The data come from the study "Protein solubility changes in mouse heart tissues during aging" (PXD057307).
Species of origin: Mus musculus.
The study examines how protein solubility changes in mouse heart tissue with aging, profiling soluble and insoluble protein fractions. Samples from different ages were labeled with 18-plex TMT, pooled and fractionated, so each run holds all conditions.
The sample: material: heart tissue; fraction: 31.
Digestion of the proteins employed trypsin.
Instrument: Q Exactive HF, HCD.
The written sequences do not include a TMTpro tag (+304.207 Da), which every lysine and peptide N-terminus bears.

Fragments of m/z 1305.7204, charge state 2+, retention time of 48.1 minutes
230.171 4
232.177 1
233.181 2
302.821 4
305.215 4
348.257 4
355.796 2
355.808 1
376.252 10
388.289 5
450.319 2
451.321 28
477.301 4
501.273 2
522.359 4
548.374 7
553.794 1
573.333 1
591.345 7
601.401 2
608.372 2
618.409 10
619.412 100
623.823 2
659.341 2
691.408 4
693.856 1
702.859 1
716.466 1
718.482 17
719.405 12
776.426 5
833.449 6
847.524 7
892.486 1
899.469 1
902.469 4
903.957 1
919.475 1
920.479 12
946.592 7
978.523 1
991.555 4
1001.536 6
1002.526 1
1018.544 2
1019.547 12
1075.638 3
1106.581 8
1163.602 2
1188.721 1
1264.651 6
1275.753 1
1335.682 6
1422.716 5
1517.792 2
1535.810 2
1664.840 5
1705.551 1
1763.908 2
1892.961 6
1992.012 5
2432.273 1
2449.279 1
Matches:
* ATNQGGSVSGTASLEVEVPAK [99%]
PTMs: only the fixed ones | Theoretical neutral mass: 2609.4158 Da | Precursor error: +4.0 ppm | Backbone bonds with an ion: 20 of 20 | Species: Mus musculus
Peak annotations:
305.215: tag ion
348.257: a1
376.252: b1
451.321: y1
477.301: b2
522.359: y2
573.333: b3-H2O
591.345: b3
601.401: y3-H2O
619.412: y3
691.408: a4
718.482: y4
719.405: b4
776.426: b5
833.449: b6
847.524: y5
892.486: a7
902.469: b7-H2O
920.479: b7
946.592: y6
991.555: a8
1001.536: b8-H2O
1002.526: b8-NH3
1019.547: b8
1075.638: y7
1106.581: b9
1163.602: b10
1188.721: y8
1264.651: b11
1275.753: y9
1335.682: b12
1422.716: b13
1517.792: b14-H2O
1535.810: b14
1664.840: b15
1763.908: b16
1892.961: b17
1992.012: b18